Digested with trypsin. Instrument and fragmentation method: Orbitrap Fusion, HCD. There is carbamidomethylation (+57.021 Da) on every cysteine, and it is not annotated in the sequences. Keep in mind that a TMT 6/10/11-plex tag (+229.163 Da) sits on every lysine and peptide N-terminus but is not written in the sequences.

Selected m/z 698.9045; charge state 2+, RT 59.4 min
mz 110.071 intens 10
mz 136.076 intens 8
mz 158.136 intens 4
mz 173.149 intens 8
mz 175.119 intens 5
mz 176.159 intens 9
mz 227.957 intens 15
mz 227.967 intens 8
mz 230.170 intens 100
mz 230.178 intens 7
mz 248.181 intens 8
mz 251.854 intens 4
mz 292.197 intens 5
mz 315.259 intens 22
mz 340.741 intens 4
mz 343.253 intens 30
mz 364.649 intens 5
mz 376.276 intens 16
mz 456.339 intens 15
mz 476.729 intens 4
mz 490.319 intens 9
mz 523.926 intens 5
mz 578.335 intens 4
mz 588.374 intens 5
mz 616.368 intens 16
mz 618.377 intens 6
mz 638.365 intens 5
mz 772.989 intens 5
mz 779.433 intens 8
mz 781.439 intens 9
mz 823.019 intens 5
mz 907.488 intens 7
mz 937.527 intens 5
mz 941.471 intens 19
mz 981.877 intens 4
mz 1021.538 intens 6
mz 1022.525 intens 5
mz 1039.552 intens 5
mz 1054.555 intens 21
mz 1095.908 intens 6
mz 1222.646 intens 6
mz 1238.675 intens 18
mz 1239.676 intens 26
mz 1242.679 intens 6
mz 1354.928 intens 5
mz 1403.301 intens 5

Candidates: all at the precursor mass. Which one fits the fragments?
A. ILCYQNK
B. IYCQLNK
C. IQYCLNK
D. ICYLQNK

Option A.

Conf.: very high
Labelled peaks: imm Y (136.076); whole tag (230.170); a1 (315.259); b1 (343.253); y1 (376.276); b2 (456.339); y2 (490.319); a3 (588.374); b3 (616.368); y3 (618.377); b4 (779.433); y4 (781.439); b5 (907.488); y5 (941.471); b6 (1021.538); y6 (1054.555)